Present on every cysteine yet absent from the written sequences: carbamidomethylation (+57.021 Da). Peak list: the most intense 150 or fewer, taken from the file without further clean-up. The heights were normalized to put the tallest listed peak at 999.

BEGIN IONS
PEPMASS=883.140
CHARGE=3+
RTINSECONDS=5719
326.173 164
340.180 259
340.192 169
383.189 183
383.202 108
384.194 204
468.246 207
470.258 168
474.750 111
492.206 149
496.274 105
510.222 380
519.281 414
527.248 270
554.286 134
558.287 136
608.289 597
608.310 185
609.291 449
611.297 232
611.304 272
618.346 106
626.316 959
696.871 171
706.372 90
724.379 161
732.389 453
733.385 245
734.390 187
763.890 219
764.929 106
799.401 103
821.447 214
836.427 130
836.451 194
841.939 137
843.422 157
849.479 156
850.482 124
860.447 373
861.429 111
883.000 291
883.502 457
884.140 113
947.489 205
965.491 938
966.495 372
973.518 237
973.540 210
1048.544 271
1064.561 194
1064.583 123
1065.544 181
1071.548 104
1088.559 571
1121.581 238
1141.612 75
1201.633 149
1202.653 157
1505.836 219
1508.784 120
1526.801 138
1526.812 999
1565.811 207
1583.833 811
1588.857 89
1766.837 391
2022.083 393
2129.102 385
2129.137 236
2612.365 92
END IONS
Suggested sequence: QPATEVPLEVGPLDLDLQNVDSLGK
Posterior probability: 0.99
Mods: none
Intensity explained: 52%
Bonds covered: 13 of 24
Neutral mass: 2646.398 Da
Stretches of unproven order: Q1-E5, P7-L8, P12-D14, D21-K25
Annotation: 519.28 = y5; 618.35 = y6; 732.39 = y7; 860.45 = y8; 973.54 = y9; 1088.56 = y10; 1201.63 = y11; 1526.80 = y14; 1583.83 = y15; 841.94 = y16++; 2022.08 = y19; 527.25 = b5; 626.32 = b6; 836.45 = b8; 965.49 = b9; 1064.56 = b10; 1121.58 = b11; 2129.10 = b20; 843.42 = y8-NH3; 1071.55 = y10-NH3; 706.37 = y13-H2O++; 1508.78 = y14-H2O; 1565.81 = y15-H2O; 1202.65 = y23-H2O++; 510.22 = b5-NH3; 608.31 = b6-H2O; 947.49 = b9-H2O; 326.17 = int(EVP); 470.26 = int(LDLQ); 496.27 = int(PLEVG); 554.29 = int(PLDLD); 966.50 = b9 isotope

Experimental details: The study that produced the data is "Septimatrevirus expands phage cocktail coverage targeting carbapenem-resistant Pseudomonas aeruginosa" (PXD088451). The sample was digested using trypsin. Acquisition was done on timsTOF HT.